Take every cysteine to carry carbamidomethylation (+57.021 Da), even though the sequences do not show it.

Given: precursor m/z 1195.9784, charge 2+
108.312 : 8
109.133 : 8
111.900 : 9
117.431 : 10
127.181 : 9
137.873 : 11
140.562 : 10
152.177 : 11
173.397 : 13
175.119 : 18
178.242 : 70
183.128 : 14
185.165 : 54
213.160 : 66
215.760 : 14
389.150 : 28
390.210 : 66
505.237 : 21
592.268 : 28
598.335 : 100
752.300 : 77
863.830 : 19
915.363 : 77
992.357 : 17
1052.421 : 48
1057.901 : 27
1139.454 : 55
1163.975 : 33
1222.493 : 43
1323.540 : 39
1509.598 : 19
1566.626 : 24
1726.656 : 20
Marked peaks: 175.119 -> y1, 390.210 -> y3, 505.237 -> y4, 592.268 -> y5, 752.300 -> y6, 915.363 -> y7, 1052.421 -> y8, 1139.454 -> y9, 213.160 -> b2, 1222.493 -> y10-CH4SO, 1323.540 -> y11-CH4SO, 1509.598 -> y13-CH4SO, 1566.626 -> y14-CH4SO, 1726.656 -> y15-CH4SO, 185.165 -> a2, 1163.975 -> p-CH4SO²⁺, 389.150 -> internal LCD
Plausible peptides: {"LVLCDCGGETM(ox)SHYCSDNTR": "90%"}
Modifications: oxidation on M11
Calculated monoisotopic mass: 2389.9396 Da
Precursor error: +1.1 ppm
Share of listed intensity explained: 67%
Bonds covered: 9 of 19
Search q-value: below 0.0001
Residues whose order the peaks leave open: L1-V2, L3-M11, N18-T19

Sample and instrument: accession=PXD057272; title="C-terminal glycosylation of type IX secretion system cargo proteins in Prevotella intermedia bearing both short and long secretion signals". In terms of species, the sample is from Prevotella intermedia ATCC 25611 = DSM 20706. Sample details: strain: ATCC 25611; medium: brain-heart infusion and tryptic soy broth with hemin, vitamin K and cysteine; time: 24 h growth. Protein digestion was performed with trypsin. Mass spectrometer: Orbitrap Fusion Lumos.